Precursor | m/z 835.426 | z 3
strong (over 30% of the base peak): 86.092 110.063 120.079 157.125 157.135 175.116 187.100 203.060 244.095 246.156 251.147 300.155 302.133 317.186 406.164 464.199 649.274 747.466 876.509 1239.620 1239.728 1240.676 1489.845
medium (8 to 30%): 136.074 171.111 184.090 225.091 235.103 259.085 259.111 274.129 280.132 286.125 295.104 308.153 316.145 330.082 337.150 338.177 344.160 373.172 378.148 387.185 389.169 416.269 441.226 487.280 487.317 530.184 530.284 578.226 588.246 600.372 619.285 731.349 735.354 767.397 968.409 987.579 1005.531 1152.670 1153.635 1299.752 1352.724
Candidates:
  AISDVADQQSHLSFEEFLAVAAR 90%
Mods: none; Calculated mass: 2503.2343 Da; Explained intensity: 26%; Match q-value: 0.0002; Species: Klebsiella pneumoniae; Order not fixed by the main ion series: A1-D4, V5-H11, S13-F14, L18-A19, V20-A21
Annotation:
y1	175.12
y2	246.16
y4	416.27
y6	600.37
y7	747.47
y8	876.51
y9	1005.53
y11	1239.62
y12	1352.72
b4	387.19
a2	157.14
internal-SDV	302.13
internal-SDVA	373.17
immonium F	120.08

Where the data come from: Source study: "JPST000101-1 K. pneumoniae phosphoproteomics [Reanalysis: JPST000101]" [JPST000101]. Source species: Klebsiella pneumoniae. Sample conditions: extract: phosphopeptide enrichment. For digestion, trypsin was used. These spectra were measured on TripleTOF 5600.